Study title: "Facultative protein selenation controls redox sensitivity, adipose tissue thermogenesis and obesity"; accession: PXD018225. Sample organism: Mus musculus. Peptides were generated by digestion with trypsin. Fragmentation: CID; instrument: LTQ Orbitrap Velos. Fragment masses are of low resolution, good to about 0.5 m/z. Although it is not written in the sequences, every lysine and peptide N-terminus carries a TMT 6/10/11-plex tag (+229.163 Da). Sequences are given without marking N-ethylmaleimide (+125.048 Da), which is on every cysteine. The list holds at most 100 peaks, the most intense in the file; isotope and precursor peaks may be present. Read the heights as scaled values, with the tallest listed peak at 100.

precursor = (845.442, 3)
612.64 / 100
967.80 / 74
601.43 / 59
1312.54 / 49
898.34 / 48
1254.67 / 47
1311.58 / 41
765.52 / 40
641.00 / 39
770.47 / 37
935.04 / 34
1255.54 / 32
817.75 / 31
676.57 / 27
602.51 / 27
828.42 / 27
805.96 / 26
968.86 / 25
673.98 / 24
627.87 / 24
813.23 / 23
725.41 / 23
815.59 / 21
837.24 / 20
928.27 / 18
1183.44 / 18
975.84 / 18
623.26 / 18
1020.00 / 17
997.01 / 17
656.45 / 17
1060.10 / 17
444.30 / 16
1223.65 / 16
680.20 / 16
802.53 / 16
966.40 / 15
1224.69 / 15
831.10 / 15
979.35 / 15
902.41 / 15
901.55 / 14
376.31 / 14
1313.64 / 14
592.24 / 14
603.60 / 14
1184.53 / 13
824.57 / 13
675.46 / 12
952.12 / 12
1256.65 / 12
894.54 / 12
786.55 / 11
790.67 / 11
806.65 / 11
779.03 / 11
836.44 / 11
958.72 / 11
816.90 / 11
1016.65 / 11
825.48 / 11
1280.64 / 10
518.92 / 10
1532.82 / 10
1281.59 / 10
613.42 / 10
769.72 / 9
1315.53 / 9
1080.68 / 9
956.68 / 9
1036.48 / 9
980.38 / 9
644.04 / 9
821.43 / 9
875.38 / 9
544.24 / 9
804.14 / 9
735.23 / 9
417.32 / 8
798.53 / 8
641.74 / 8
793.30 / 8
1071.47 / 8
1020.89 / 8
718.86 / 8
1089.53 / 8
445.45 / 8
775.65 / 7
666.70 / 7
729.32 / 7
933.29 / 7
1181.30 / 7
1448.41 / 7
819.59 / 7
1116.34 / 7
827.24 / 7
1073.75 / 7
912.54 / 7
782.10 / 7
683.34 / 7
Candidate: GEAGPP[Oxidation]GPAGFAGPPGADGQPGAK
How sure: 0.60
Not ruled out: GEAGP[Oxidation]PGPAGFAGPPGADGQPGAK (confidence 0.05)
Too few site-determining ions to place the modification firmly.
Neutral mass: 2533.304 Da
Fragment ions (best match): 376.31 = y1 | 544.24 = b4 | 601.43 = y4 | 602.51 = y4 isotope | 612.64 = y11++ | 623.26 = b5-H2O | 627.87 = b12++ | 641.00 = y12++ | 656.45 = b13++ | 676.57 = y13++ | 729.32 = y5 | 782.10 = b16++ | 786.55 = y6 | 793.30 = b7-H2O | 817.75 = b17++ | 894.54 = b19-H2O++ | 901.55 = y7 | 967.80 = b20++ | 979.35 = b9 | 980.38 = b9 isotope | 1036.48 = b10 | 1060.10 = y22++ | 1183.44 = b11 | 1184.53 = b11 isotope | 1223.65 = y11 | 1224.69 = y11 isotope | 1254.67 = b12 | 1255.54 = b12 isotope | 1280.64 = y12 | 1281.59 = y12 isotope | 1311.58 = b13